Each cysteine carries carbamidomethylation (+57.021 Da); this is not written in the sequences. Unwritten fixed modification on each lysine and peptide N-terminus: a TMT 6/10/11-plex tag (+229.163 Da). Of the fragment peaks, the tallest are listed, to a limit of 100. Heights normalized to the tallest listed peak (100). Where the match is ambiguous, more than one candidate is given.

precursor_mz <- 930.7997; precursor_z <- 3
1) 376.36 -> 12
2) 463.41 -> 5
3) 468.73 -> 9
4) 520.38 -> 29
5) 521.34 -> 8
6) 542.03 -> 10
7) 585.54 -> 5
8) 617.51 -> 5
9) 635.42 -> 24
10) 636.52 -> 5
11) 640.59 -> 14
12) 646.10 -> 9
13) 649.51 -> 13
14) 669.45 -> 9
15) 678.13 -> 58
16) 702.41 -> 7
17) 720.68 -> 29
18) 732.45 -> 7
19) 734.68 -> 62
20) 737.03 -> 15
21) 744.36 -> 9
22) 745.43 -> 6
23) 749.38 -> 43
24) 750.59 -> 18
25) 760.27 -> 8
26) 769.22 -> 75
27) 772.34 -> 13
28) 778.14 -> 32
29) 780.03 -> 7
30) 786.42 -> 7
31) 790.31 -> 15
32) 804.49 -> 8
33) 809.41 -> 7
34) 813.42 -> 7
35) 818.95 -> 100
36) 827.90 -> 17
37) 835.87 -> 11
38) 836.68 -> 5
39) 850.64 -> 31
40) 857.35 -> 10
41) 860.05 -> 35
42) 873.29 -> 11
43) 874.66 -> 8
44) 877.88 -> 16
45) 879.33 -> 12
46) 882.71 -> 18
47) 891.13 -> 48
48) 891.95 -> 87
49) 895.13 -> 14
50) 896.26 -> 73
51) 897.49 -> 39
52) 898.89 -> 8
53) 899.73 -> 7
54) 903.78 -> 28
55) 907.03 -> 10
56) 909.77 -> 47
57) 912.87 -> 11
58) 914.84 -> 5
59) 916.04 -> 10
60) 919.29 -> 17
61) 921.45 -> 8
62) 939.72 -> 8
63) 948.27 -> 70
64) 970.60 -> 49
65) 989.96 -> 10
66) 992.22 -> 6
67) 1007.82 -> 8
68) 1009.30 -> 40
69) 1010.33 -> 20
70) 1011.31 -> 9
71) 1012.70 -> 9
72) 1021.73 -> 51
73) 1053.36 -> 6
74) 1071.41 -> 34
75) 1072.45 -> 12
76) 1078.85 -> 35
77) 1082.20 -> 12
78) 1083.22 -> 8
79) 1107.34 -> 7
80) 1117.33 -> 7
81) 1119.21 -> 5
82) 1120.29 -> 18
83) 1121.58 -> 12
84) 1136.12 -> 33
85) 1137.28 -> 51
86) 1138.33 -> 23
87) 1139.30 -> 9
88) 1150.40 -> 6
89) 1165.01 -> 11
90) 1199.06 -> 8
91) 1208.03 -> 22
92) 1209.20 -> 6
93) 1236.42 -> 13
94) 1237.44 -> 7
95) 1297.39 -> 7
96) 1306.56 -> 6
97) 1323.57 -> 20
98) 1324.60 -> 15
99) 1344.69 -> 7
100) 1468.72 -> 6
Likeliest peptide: EM(ox)EHYFSQGLSVQLFNDGSK - 0.99
Theoretical neutral mass: 2789.3736 Da
Share of listed intensity explained: 37%
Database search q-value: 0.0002
Protein: Phosphoacetylglucosamine mutase (PGM3, O95394)
Protein positions: 223-242
Precursor neutral mass: 2789.377 Da
Residues the ladder does not order: E1-H4, Y5-F6, S7-Q8, V12-Q13, N16-D17
What each peak is: y6 896.26; b14++ 948.27; b10++ 734.68; b9++ 678.13; b15++ 1021.73; y5 749.38; y7 1009.30; y17++ or b16++ 1078.85; b17++ 1136.12; b11++ 778.14; y3 520.38; y4 or b3 635.42; y10 1323.57; y10 13C 1324.60; b4 772.34; y9 1236.42; b8++ 649.51; y6-NH3 879.33; y1 376.36; b18++ 1165.01; b6++ 542.03; a4 744.36; b15-H2O++ 1012.70; b19-H2O++ 1199.06; y3 13C 521.34; y9 13C 1237.44; b8 1297.39; y5-NH3 732.45; y2 463.41

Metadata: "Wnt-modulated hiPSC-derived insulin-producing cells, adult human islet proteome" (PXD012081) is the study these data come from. Material from Homo sapiens was analysed. Recorded for this sample: run type: fraction series; material: hiPSC-derived pancreatic endocrine cells and adult pancreatic islets (mixed in TMT pool); extract: basic pH reversed-phase peptide fraction. enzyme=trypsin. Spectra were recorded on Orbitrap Fusion using CID fragmentation. MS2 resolution: low (0.5 m/z tolerance).